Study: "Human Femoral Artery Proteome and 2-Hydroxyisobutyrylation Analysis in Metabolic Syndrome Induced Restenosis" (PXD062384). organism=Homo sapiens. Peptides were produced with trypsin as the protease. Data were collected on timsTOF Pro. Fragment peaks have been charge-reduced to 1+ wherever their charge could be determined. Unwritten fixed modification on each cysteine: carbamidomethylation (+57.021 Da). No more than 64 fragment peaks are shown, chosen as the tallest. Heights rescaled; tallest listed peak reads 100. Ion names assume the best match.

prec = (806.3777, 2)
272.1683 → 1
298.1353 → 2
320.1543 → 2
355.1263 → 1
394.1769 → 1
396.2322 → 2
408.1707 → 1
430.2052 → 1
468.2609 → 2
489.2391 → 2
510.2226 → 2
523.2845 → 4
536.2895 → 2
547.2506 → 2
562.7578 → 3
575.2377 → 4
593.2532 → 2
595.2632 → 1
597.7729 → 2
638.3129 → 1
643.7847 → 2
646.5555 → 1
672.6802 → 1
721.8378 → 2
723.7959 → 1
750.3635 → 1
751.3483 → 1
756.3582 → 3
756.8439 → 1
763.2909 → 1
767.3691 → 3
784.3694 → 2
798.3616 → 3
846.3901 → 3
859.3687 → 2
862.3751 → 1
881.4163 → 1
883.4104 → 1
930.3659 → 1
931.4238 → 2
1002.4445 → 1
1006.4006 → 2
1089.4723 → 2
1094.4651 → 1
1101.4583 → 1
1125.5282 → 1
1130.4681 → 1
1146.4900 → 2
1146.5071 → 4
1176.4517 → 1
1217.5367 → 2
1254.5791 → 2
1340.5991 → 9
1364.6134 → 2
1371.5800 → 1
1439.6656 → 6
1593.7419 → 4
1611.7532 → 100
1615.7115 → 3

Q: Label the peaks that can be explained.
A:
523.2845: y5
638.3129: y6
881.4163: y8
562.7578: y10(2+)
1340.5991: y12
1439.6656: y13
846.3901: b8
1089.4723: b10
1146.4900: b11
1217.5367: b12
1364.6134: b13
1611.7532: parent

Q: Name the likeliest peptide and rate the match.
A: TAVSEKDDQDGAFTK
Match confidence: almost certain

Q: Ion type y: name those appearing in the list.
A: y5, y6, y8, y10, y12 and y13.

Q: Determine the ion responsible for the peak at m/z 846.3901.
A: Assignment for m/z 846.3901: b8, i.e. the first 8 residues (TAVSEKDD), charge 1+.

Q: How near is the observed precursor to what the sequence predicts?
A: The expected m/z is 806.3785, making the error -1.0 ppm.